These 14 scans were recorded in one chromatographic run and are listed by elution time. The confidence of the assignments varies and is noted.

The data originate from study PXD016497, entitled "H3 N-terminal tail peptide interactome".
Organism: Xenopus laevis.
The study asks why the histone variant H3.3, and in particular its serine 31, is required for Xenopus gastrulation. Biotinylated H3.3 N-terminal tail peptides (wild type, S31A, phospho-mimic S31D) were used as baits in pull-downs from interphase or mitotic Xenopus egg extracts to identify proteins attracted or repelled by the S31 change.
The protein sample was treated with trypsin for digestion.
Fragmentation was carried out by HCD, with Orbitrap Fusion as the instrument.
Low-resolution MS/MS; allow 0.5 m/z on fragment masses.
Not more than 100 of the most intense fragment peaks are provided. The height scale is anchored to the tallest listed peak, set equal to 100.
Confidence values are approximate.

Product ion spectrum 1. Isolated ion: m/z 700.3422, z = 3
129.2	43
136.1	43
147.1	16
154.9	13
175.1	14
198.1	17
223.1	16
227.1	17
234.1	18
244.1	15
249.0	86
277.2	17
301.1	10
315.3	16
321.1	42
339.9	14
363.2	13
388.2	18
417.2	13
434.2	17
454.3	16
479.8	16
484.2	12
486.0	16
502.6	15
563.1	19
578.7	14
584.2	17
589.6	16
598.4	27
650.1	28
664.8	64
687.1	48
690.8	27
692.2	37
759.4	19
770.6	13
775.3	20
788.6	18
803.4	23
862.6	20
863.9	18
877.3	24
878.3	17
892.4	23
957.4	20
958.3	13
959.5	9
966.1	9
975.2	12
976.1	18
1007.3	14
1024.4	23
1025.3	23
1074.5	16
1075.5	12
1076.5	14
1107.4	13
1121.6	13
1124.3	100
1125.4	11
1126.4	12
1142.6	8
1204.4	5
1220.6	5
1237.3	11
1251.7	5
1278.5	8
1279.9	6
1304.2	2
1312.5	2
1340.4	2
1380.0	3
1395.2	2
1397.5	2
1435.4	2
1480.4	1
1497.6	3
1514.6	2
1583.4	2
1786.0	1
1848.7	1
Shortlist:
#1 KGTSGSEQLSVFGQNSGASEK picked at isotope +1: 99%
Peak identities: {"129.2": "y1-H2O", "147.1": "y1", "363.2": "y3", "388.2": "b8^2", "417.2": "y4-NH3", "434.2": "y4", "692.2": "y7", "775.3": "b8", "877.3": "y9", "878.3": "y9+i", "957.4": "y19^2 or b10-H2O", "975.2": "b10", "1007.3": "y10-NH3", "1024.4": "y10", "1074.5": "b11", "1075.5": "b11+i", "1204.4": "b12-NH3", "1278.5": "b13"}

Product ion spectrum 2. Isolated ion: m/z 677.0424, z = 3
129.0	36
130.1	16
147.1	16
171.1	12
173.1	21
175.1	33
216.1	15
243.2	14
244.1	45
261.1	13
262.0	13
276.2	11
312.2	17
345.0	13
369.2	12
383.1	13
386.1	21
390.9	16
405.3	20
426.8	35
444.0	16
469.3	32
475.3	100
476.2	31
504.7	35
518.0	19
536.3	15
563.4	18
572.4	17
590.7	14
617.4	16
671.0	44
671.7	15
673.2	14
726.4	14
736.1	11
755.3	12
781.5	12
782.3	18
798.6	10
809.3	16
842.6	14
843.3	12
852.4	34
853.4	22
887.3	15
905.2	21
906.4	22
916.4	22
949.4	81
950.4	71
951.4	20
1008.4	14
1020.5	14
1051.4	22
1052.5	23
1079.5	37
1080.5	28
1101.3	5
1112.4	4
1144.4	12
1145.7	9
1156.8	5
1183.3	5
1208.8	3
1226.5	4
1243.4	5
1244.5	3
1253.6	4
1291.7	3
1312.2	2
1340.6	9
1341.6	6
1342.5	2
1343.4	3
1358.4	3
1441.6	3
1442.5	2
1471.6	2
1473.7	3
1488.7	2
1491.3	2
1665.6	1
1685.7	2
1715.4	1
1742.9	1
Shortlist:
#1 SRPQGLGLQAAPPQQIPNR picked at isotope +1: 99%
Peak identities: {"171.1": "b3^2", "175.1": "y1", "216.1": "a2", "244.1": "b2", "369.2": "y3-NH3", "386.1": "y3", "405.3": "b8^2", "426.8": "y7^2", "469.3": "b9^2 or b4", "475.3": "y8^2", "504.7": "b10^2", "671.0": "parent-H2O^3", "755.3": "y6", "781.5": "a8", "809.3": "b8", "852.4": "y7", "853.4": "y7+i", "949.4": "y8", "1008.4": "b10", "1020.5": "y9", "1079.5": "b11", "1080.5": "b11+i"}

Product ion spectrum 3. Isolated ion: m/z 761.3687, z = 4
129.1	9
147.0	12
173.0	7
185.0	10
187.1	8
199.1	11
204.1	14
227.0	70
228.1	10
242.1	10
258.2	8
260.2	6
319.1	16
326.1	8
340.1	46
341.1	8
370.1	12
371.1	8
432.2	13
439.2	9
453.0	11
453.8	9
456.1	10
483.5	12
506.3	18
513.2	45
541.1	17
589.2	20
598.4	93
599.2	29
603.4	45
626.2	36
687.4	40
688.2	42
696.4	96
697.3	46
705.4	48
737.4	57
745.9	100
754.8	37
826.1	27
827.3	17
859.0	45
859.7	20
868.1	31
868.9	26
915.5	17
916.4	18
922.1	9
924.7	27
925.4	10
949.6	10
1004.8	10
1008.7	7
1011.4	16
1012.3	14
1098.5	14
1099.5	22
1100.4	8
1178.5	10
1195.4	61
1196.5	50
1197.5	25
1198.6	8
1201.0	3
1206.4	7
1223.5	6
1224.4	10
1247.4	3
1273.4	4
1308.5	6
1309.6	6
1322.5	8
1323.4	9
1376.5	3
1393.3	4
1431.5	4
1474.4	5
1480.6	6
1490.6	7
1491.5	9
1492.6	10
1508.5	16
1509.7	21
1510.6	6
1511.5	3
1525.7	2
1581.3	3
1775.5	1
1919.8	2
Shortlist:
#1 QEHQREN[+0.9840]GQDVSVPELPSGQTVIGHDGK: 80%
#2 QEHQRENGQ[+0.9840]DVSVPELPSGQTVIGHDGK: 15%
The peaks do not settle the modification site.
Peak identities, assuming the first: {"129.1": "y1-H2O", "147.0": "y1", "187.1": "y2-NH3", "204.1": "y2", "258.2": "b2", "319.1": "y3", "340.1": "b5^2", "439.2": "y4-NH3", "456.1": "y4", "506.3": "y10^2 or y15-H2O^3", "513.2": "y5", "598.4": "y12^2", "626.2": "y6", "688.2": "y20^3", "705.4": "b12^2", "745.9": "y22^3", "754.8": "b13^2", "826.1": "y8", "827.3": "y8+i", "859.0": "b15-H2O^2", "868.1": "b15^2", "915.5": "b16-H2O^2", "924.7": "b16^2", "1011.4": "y10", "1098.5": "y11", "1178.5": "y12-NH3", "1195.4": "y12", "1196.5": "y12+i", "1206.4": "b10-NH3", "1223.5": "b10", "1308.5": "y13", "1309.6": "y13+i", "1322.5": "b11", "1393.3": "y26^2", "1480.6": "a13", "1490.6": "b13-H2O", "1491.5": "b13-NH3", "1492.6": "b13-NH3+i", "1508.5": "b13"}

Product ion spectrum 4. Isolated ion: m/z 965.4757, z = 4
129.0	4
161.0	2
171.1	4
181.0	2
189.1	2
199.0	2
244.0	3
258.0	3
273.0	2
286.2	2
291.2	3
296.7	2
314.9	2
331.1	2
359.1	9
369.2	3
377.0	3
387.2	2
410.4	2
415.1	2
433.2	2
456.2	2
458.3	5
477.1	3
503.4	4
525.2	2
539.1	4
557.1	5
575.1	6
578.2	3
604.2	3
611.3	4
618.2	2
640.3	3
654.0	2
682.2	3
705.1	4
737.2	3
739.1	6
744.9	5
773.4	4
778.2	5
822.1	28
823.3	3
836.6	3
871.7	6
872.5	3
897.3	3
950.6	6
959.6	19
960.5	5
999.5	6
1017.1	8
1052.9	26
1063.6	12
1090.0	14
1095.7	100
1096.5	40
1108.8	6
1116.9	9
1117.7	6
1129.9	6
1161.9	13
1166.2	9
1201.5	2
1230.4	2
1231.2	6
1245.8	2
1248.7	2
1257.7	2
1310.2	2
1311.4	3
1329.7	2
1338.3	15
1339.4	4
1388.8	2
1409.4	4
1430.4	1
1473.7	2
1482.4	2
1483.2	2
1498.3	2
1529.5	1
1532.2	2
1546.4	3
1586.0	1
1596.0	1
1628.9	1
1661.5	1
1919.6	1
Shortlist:
#1 TSSTPTPPQSTVGSAEVQAN[+0.9840]GESVHHVTVVVRPDDGSK: 40%
#2 something unlisted: 60%
Peak identities: {"129.0": "y1-H2O", "171.1": "b2-H2O", "291.2": "y3", "359.1": "b4-H2O", "377.0": "b4", "503.4": "y5-H2O", "575.1": "b6", "705.1": "y13^2", "744.9": "y21^3", "773.4": "y14^2", "897.3": "b9", "959.6": "y18^2 or y28^3", "1017.1": "y19^2", "1052.9": "y20^2", "1063.6": "y31^3", "1090.0": "y32-H2O^3 or y32-NH3^3", "1095.7": "y32^3", "1116.9": "y21^2", "1161.9": "y34^3", "1166.2": "y22^2", "1338.3": "y26^2"}

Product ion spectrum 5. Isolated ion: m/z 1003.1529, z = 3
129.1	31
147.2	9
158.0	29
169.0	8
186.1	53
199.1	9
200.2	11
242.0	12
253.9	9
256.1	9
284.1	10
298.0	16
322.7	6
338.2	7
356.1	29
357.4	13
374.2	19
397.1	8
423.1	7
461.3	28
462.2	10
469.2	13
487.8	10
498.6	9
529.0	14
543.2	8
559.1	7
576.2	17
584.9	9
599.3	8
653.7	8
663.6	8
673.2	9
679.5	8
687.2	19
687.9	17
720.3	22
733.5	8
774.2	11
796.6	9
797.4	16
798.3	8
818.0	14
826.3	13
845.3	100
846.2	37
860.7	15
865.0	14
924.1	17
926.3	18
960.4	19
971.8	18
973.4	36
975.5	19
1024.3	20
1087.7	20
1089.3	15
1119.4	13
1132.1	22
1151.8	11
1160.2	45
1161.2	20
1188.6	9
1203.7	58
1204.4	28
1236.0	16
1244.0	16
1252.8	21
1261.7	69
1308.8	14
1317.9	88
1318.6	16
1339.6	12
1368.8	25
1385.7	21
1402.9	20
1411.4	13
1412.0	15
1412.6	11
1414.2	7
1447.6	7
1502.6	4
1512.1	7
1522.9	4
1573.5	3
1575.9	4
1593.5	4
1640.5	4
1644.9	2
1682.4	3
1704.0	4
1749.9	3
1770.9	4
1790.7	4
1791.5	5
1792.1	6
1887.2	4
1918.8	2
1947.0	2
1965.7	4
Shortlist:
#1 NASTINSGSQQ[+0.9840]QAQSMSSIIKPGDDWKK: 35%
#2 NASTIN[+0.9840]SGSQQQAQSMSSIIKPGDDWKK: 25%
#3 NASTINSGSQ[+0.9840]QQAQSMSSIIKPGDDWKK: 15%
#4 NASTINSGSQQQAQ[+0.9840]SMSSIIKPGDDWKK: 15%
The peaks do not settle the modification site.
Peak identities, assuming the first: {"129.1": "y1-H2O", "147.2": "y1", "158.0": "a2", "169.0": "b2-NH3", "186.1": "b2", "256.1": "b3-NH3", "356.1": "b4-H2O", "374.2": "b4", "423.1": "y7^2", "461.3": "y3", "462.2": "y3+i", "469.2": "b5-H2O", "559.1": "y4-NH3", "576.2": "y4", "673.2": "y5-H2O", "774.2": "y21^3", "796.6": "y14^2", "818.0": "b16^2", "845.3": "y7", "846.2": "y7+i", "860.7": "y15^2", "960.4": "b10", "973.4": "y8", "1089.3": "b11", "1132.1": "y20^2", "1160.2": "y21^2", "1203.7": "y22^2", "1308.8": "y24-H2O^2", "1317.9": "y24^2", "1402.9": "y26-H2O^2", "1412.0": "y26^2", "1447.6": "y27^2", "1918.8": "y17"}

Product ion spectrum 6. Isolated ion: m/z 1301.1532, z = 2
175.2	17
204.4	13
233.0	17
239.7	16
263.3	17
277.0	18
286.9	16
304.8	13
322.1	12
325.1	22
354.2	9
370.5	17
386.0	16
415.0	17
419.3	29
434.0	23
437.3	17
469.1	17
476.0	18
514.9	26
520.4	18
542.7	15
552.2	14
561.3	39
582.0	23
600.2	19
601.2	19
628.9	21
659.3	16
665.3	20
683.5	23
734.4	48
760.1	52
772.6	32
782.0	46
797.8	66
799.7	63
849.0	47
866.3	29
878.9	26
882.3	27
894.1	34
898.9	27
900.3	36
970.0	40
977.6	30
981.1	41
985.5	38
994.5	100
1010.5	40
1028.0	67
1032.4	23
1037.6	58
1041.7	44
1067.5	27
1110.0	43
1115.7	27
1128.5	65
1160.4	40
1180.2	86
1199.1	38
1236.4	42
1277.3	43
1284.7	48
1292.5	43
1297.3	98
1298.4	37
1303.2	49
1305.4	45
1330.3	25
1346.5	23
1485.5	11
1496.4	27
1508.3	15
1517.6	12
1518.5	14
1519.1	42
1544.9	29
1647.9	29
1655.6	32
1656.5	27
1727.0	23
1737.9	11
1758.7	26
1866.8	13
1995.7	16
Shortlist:
#1 LKQVEDEKNGLLEQLEEEEEAK picked at isotope +1: 45%
#2 something unlisted: 55%
Peak identities: {"370.5": "b3", "469.1": "b4", "476.0": "y4", "734.4": "y6", "1067.5": "b9-NH3", "1180.2": "y20^2", "1292.5": "parent-NH3^2", "1346.5": "y11", "1737.9": "b15", "1758.7": "y15", "1866.8": "b16"}

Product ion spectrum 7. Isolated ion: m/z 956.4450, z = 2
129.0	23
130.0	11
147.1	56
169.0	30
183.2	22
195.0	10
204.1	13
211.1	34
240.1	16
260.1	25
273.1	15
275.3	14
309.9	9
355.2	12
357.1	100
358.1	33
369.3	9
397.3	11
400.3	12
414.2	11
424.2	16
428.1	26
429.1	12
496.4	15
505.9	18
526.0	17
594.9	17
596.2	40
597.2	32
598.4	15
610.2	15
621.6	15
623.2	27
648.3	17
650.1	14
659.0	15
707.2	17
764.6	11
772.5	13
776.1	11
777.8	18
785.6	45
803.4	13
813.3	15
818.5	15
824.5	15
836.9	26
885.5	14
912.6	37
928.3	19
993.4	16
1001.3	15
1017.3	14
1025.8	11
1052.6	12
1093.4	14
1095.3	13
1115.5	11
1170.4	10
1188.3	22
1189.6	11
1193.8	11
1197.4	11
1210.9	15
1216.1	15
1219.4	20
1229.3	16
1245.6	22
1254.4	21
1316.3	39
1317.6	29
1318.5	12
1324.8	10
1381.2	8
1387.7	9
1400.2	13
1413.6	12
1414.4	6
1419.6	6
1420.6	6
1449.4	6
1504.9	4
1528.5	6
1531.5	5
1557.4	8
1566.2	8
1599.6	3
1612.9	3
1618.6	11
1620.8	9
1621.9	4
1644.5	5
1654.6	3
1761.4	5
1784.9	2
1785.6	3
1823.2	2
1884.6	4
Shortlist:
#1 WLNVHYHC[+47.9847]SGAPAAPLQ: 85%
#2 something unlisted: 15%
Peak identities: {"129.0": "y1-H2O", "147.1": "y1", "260.1": "y2", "357.1": "y3", "358.1": "y3+i", "414.2": "b3", "428.1": "y4", "496.4": "b4-NH3", "596.2": "y6", "650.1": "b5", "813.3": "b6", "1170.4": "b9-H2O", "1188.3": "b9", "1245.6": "b10 or y12-NH3", "1316.3": "b11", "1413.6": "b12", "1414.4": "b12+i"}

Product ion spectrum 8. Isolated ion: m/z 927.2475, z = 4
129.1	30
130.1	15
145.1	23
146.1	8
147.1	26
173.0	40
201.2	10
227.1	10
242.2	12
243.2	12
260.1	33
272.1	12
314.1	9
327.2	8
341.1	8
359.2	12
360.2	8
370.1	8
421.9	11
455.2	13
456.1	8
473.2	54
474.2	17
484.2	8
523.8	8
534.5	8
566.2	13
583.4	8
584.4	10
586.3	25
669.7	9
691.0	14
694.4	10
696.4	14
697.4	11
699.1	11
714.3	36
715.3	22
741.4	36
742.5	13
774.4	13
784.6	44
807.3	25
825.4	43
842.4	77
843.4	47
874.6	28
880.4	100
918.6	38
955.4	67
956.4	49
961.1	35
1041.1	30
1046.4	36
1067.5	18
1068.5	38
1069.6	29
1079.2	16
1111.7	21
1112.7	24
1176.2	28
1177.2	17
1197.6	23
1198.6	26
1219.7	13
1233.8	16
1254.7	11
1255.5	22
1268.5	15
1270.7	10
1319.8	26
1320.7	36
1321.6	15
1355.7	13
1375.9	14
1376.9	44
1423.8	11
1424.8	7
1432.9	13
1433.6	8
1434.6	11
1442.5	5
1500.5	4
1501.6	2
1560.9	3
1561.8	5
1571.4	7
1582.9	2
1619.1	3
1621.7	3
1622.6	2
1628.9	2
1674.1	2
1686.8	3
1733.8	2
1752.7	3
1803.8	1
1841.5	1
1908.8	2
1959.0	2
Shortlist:
#1 TAVSNKPAQGIGKKPATVGN[+0.9840]GEDESAELIQQINVLK: 80%
#2 TAVSN[+0.9840]KPAQGIGKKPATVGNGEDESAELIQQINVLK: 10%
The peaks do not settle the modification site.
Peak identities, assuming the first: {"129.1": "y1-H2O", "145.1": "a2", "147.1": "y1", "173.0": "b2", "242.2": "y2-H2O", "260.1": "y2", "272.1": "b3", "359.2": "y3", "421.9": "y7^2", "455.2": "b5-H2O or y4-H2O", "473.2": "y4", "474.2": "y4+i", "534.5": "b11^2 or y9^2", "586.3": "y5", "691.0": "b14^2", "696.4": "y6-H2O", "714.3": "y6", "715.3": "y6+i", "741.4": "b23^3", "784.6": "b24^3", "825.4": "b17^2 or y7-NH3", "842.4": "y7", "843.4": "y7+i", "955.4": "y8", "956.4": "y8+i", "961.1": "b20^2", "1041.1": "b31^3", "1067.5": "b11", "1068.5": "y9", "1069.6": "y9+i", "1111.7": "b23^2", "1176.2": "b24^2", "1197.6": "y10", "1219.7": "b25^2", "1255.5": "b26^2", "1319.8": "b27^2", "1320.7": "y25^2", "1355.7": "y12", "1376.9": "y26^2", "1423.8": "b29-H2O^2", "1432.9": "b29^2", "1560.9": "b31^2", "1582.9": "y14-NH3"}

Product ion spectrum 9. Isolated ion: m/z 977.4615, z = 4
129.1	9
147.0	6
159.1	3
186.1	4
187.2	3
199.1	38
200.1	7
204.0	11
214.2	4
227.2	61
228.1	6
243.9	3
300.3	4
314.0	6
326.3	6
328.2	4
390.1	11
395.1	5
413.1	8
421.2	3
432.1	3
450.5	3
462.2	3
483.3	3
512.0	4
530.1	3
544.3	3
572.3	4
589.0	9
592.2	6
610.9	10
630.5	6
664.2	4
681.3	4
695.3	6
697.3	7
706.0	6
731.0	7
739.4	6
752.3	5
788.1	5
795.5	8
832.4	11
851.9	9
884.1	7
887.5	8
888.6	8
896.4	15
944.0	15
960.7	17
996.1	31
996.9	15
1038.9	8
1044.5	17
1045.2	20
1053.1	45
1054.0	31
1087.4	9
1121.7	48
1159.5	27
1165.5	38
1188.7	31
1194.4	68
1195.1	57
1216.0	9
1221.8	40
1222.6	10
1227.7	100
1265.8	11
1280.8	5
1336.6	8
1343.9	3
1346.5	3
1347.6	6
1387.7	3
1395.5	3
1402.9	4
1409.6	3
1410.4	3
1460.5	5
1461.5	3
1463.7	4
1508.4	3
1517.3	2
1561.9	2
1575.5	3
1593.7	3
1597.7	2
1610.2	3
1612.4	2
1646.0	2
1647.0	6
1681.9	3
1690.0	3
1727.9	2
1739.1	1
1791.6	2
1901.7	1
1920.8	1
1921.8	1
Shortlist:
#1 LLVSMCQGNRDENQNVNAQQAEQDAQRLYQAGEGK picked at isotope +1: 80%
#2 something unlisted: 20%
Peak identities: {"129.1": "y1-H2O", "147.0": "y1", "186.1": "y2-H2O", "199.1": "a2", "204.0": "y2", "227.2": "b2", "326.3": "b3", "390.1": "y4", "395.1": "b4-H2O", "413.1": "b4", "544.3": "b5", "589.0": "y6", "610.9": "y11^2", "731.0": "b13^2", "752.3": "y7", "832.4": "b8", "851.9": "b15^2", "896.4": "y16^2", "960.7": "y17^2", "996.1": "y18^2", "1053.1": "y19^2", "1087.4": "y29^3", "1121.7": "y30^3", "1159.5": "y21^2", "1165.5": "y31^3", "1194.4": "y32^3", "1221.8": "b22^2", "1227.7": "y33^3", "1280.8": "y23^2", "1346.5": "b12", "1402.9": "y25^2", "1460.5": "b13", "1461.5": "b13+i", "1463.7": "y13", "1681.9": "y30^2"}

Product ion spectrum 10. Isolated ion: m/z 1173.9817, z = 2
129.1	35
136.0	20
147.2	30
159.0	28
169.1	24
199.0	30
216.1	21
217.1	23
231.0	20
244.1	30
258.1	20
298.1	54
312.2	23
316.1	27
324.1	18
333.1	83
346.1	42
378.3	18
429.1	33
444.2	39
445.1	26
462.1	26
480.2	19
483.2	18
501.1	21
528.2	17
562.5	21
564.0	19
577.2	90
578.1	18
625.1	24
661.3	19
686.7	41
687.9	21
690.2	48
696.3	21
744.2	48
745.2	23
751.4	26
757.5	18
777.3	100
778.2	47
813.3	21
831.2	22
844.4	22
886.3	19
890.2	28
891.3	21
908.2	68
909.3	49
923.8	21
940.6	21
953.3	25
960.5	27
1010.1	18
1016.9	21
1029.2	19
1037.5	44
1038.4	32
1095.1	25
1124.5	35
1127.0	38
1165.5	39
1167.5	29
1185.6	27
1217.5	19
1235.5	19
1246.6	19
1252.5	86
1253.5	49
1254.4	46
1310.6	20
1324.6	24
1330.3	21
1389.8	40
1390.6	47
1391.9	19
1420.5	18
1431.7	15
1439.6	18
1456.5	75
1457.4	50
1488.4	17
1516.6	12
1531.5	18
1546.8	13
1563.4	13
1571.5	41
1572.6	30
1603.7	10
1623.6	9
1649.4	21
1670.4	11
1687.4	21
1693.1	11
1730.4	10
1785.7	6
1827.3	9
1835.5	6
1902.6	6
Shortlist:
#1 VSEETN[+0.9840]DDGFSQEMSLDEWK: 80%
#2 VSEETNDDGFSQ[+0.9840]EMSLDEWK: 10%
The peaks do not settle the modification site.
Peak identities, assuming the first: {"129.1": "y1-H2O", "147.2": "y1", "169.1": "b2-H2O", "298.1": "b3-H2O", "316.1": "b3", "333.1": "y2", "462.1": "y3", "528.2": "b5-H2O", "577.2": "y4", "578.1": "y4+i", "661.3": "b6", "690.2": "y5", "777.3": "y6", "778.2": "y6+i", "890.2": "y7-H2O", "908.2": "y7", "909.3": "y7+i", "1037.5": "y8", "1038.4": "y8+i", "1095.1": "b10", "1124.5": "y19^2", "1235.5": "y10-NH3", "1252.5": "y10", "1253.5": "y10+i", "1310.6": "b12", "1439.6": "b13 or y12-NH3", "1456.5": "y12", "1457.4": "y12+i", "1571.5": "y13", "1572.6": "y13+i", "1902.6": "y16"}

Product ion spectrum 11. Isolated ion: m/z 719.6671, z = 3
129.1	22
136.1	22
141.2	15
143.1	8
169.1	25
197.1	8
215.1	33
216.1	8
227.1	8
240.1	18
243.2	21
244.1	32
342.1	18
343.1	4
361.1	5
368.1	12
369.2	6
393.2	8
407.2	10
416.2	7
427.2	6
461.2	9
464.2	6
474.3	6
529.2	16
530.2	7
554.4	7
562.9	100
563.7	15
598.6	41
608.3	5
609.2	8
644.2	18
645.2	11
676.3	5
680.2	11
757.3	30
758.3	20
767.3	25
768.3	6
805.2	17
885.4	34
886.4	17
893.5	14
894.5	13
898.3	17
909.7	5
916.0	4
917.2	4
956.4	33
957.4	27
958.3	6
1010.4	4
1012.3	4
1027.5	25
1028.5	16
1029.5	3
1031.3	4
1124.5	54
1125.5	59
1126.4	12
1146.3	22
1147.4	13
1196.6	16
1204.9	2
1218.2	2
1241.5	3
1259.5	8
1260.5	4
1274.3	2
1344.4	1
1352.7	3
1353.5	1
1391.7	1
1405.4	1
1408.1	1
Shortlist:
#1 SKYDDIT[-18.0106]PEDIMSAAMYPK: 30%
#2 SKYDD[-18.0106]ITPEDIMSAAMYPK: 25%
#3 SKYD[-18.0106]DITPEDIMSAAMYPK: 25%
#4 S[-18.0106]KYDDITPEDIMSAAMYPK: 5%
#5 something unlisted: 15%
The peaks do not settle the modification site.
Peak identities, assuming the first: {"129.1": "y1-H2O", "136.1": "imm Y", "227.1": "y2-NH3", "244.1": "y2", "361.1": "b3-H2O", "407.2": "y3", "563.7": "y10^2", "609.2": "y5", "680.2": "y6", "767.3": "y7", "768.3": "y7+i", "805.2": "b7", "898.3": "y8", "1031.3": "b9", "1146.3": "b10", "1147.4": "b10+i", "1241.5": "b11-H2O", "1259.5": "b11", "1260.5": "b11+i", "1352.7": "y12", "1353.5": "y12+i"}

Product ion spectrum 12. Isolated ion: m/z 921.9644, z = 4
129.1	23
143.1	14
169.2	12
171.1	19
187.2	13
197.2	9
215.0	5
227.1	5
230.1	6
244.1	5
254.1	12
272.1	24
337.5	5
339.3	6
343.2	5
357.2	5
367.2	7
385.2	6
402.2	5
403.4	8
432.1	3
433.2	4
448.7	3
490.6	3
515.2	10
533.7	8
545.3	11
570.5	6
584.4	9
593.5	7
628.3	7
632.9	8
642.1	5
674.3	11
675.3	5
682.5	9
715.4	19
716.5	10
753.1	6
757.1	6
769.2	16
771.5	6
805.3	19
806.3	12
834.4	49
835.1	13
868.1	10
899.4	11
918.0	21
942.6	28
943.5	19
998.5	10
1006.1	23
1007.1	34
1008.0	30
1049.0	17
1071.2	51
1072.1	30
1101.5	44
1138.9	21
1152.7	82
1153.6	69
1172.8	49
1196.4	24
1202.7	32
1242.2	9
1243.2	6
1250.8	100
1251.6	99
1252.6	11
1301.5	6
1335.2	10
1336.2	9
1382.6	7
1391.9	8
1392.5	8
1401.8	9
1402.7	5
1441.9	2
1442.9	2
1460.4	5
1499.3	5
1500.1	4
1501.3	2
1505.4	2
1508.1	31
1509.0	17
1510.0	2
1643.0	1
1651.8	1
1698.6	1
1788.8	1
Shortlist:
#1 VATIGTKPDSNTPVYQESYERM[+15.9949]E[+14.0157]ALVTELKER: 30%
#2 VATIGTKPDSNTPVYQESYER[+14.0157]M[+15.9949]EALVTELKER: 25%
#3 VATIGTKPDSNTPVYQESYERM[+15.9949]EALVTE[+14.0157]LKER: 15%
#4 VATIGTKPDSNTPVYQESYE[+14.0157]RM[+15.9949]EALVTELKER: 10%
#5 something unlisted: 20%
The peaks do not settle the modification site.
Peak identities, assuming the first: {"143.1": "a2", "171.1": "b2", "244.1": "a3", "254.1": "b3-H2O", "272.1": "b3", "357.2": "a4", "367.2": "b4-H2O", "385.2": "b4", "432.1": "y3", "545.3": "y4", "593.5": "b12^2", "642.1": "b13^2", "674.3": "y5", "675.3": "y5+i", "753.1": "y12^2", "834.4": "y20^3", "868.1": "y21^3", "942.6": "y15^2 or a10", "1007.1": "y16^2", "1071.2": "y17^2", "1138.9": "y29^3", "1152.7": "y18^2", "1250.8": "y20^2", "1301.5": "y21^2", "1401.8": "y23^2", "1508.1": "y25^2"}

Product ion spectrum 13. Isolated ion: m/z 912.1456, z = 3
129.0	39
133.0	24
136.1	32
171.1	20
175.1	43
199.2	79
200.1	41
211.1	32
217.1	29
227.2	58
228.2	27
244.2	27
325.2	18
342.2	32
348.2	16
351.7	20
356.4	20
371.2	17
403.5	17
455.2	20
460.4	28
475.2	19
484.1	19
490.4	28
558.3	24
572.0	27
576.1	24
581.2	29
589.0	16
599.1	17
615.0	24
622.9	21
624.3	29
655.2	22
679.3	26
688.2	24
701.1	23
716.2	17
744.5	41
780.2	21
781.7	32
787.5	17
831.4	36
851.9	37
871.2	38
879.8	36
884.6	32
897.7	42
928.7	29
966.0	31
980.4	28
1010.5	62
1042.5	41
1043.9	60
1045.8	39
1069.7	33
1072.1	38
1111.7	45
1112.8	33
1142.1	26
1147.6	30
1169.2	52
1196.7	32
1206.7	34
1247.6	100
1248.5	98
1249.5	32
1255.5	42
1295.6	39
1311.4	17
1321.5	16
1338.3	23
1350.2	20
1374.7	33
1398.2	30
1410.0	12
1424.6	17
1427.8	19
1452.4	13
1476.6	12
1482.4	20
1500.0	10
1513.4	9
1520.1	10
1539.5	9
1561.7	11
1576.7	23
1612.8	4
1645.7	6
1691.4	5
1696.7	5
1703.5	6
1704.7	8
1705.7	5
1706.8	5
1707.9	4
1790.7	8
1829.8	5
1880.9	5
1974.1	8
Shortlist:
#1 LLDFGGLSNLQ[+0.9840]VTQPTVGMNFKTPR: 50%
#2 LLDFGGLSN[+0.9840]LQVTQPTVGMNFKTPR: 30%
#3 LLDFGGLSNLQVTQ[+0.9840]PTVGMNFKTPR: 10%
#4 something unlisted: 10%
The peaks do not settle the modification site.
Peak identities, assuming the first: {"175.1": "y1", "199.2": "a2", "227.2": "b2", "342.2": "b3", "576.1": "y10^2", "624.3": "y11^2", "679.3": "y12-H2O^2", "688.2": "y12^2", "716.2": "b7", "744.5": "b14^2", "1010.5": "y18^2", "1043.9": "b20^2", "1247.6": "y11", "1248.5": "y11+i", "1311.4": "y24^2", "1476.6": "y13", "1704.7": "y15", "1705.7": "y15+i"}

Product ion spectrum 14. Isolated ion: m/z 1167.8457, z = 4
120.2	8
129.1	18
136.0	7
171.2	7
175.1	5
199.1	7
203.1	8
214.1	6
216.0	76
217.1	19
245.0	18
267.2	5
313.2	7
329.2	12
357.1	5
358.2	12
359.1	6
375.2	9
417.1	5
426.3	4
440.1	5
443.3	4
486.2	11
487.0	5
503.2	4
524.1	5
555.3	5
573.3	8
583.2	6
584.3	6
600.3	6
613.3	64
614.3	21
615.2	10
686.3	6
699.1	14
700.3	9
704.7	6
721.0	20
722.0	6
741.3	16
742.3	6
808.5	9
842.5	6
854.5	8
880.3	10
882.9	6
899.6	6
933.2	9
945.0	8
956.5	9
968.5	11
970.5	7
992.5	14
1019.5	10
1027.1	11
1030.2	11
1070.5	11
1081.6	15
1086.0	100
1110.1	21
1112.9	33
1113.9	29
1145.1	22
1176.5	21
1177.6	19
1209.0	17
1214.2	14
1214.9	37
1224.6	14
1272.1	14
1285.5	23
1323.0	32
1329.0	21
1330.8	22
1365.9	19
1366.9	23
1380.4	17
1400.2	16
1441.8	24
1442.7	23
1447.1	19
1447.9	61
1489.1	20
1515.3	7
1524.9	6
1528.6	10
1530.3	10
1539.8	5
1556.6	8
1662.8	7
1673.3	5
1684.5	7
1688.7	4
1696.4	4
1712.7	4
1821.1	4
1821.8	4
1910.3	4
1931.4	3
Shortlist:
#1 TNIPFLQNVLNNNQFLHGTVDTQFIDENPDLFNLKPVQNR picked at isotope +1: 40%
#2 TNIPFLQNVLN[+0.9840]NNQFLHGTVDTQFIDENPDLFNLKPVQNR: 10%
#3 TNIPFLQNVLNNN[+0.9840]QFLHGTVDTQFIDENPDLFNLKPVQNR: 10%
#4 TNIPFLQNVLNN[+0.9840]NQFLHGTVDTQFIDENPDLFNLKPVQNR: 5%
#5 something unlisted: 35%
Peak identities, assuming the first: {"120.2": "imm F", "175.1": "y1", "199.1": "b2-NH3", "216.0": "b2", "329.2": "b3", "417.1": "y3", "426.3": "b4", "555.3": "b5-H2O", "573.3": "b5", "613.3": "y5", "614.3": "y5+i", "686.3": "b6", "721.0": "y12^2", "741.3": "y6", "742.3": "y6+i", "842.5": "y14^2", "854.5": "y7", "933.2": "y24^3", "956.5": "y16^2", "968.5": "y8", "1030.2": "y17^2", "1285.5": "y33^3", "1330.8": "y23^2", "1365.9": "y35^3", "1662.8": "b29^2", "1821.1": "y31^2"}